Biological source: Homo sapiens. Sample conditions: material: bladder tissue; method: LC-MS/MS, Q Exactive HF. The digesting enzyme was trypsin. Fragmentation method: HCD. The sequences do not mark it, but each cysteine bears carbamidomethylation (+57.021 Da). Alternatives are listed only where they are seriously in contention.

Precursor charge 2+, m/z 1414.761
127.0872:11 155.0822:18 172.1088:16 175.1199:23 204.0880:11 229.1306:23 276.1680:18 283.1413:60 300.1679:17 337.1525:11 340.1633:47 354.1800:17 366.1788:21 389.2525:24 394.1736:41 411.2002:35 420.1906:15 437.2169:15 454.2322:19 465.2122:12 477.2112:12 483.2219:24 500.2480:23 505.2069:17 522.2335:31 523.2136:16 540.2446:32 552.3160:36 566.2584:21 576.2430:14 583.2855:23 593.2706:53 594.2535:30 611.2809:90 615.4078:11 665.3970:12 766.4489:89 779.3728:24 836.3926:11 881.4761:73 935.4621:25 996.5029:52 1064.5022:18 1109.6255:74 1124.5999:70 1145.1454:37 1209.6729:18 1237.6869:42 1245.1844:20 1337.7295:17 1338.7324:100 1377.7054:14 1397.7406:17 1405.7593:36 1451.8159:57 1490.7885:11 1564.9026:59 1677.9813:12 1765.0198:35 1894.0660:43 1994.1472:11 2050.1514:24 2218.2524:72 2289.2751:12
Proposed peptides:
  GPGQAEAPAGVESILLTIKDDTIYLTR 99%
Molecular formula: C125H206N32O42
Calculated monoisotopic mass: 2827.4967 Da
Bond coverage: 23 of 26
Source protein: Mucin-2 (MUC2, Q02817)
Species: Homo sapiens
Precursor neutral mass: 2827.507 Da
Order taken from the database: G1-P2, G3-Q4, P8-A9
What each peak is:
mz,ion
127.0872,a2
155.0822,b2
175.1199,y1
276.1680,y2
283.1413,int. PGQ
340.1633,b4
354.1800,int. PGQA
389.2525,y3
394.1736,b5-NH3
411.2002,b5
454.2322,int. PAGVE
483.2219,int. PGQAE
522.2335,b6-H2O
523.2136,b6-NH3
540.2446,b6
552.3160,y4
583.2855,a7
593.2706,b7-H2O
594.2535,b7-NH3
611.2809,b7
665.3970,y5
766.4489,y6
779.3728,b9
836.3926,b10
881.4761,y7
935.4621,b11
996.5029,y8
1064.5022,b12
1109.6255,y20++
1124.5999,y9
1145.1454,y21++
1209.6729,y22++
1237.6869,y10
1245.1844,y23++
1337.7295,y25++
1338.7324,y11
1377.7054,b15
1405.7593,precursor-H2O++
1451.8159,y12
1490.7885,b16
1564.9026,y13
1677.9813,y14
1765.0198,y15
1894.0660,y16
2050.1514,y18
2218.2524,y20
2289.2751,y21